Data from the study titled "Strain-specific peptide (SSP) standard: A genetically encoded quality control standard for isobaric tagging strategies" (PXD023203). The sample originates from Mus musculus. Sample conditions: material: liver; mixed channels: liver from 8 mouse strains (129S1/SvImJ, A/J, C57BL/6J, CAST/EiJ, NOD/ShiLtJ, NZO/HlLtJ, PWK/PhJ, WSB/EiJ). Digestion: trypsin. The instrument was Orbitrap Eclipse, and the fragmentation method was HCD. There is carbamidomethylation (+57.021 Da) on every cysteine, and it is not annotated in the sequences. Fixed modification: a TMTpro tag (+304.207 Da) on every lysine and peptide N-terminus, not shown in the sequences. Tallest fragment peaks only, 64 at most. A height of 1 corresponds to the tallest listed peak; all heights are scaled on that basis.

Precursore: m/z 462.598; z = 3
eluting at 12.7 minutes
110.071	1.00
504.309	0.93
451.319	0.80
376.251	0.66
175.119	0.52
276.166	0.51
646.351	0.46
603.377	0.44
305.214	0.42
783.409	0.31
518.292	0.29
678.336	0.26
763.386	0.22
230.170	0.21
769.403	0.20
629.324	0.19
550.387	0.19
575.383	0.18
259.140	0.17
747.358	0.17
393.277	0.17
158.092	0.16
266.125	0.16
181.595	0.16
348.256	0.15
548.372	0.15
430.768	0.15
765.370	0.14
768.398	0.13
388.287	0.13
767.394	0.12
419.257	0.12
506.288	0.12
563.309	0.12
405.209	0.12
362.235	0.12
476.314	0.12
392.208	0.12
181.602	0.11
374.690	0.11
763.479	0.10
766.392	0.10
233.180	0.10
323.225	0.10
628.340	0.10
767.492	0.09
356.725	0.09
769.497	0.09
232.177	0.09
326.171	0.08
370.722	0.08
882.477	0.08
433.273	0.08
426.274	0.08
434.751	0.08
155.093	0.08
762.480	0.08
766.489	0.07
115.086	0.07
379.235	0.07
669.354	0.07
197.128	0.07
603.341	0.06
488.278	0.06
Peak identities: y1 = 175.119, y2 = 276.166, y3 = 405.209, y4 = 518.292, y5 = 646.351, y6 = 783.409, y6++ = 392.208, y7 = 882.477, b1 = 376.251, b2 = 504.309, b3 = 603.377, b4++ = 370.722, b5++ = 434.751, y1-NH3 = 158.092, y2-NH3 = 259.140, y5-H2O = 628.340, y5-NH3 = 629.324, a1 = 348.256, a2 = 476.314, a3 = 575.383, HQ internal = 266.125, H immonium = 110.071, cleaved tag = 305.214
Hits:
* AQVHQLETR	99%
Modified residues: only the fixed ones; Calculated monoisotopic mass: 1384.7748 Da; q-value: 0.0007; Protein: Fibrinogen-like protein 1 (Fgl1, Q71KU9); Order taken from the database: none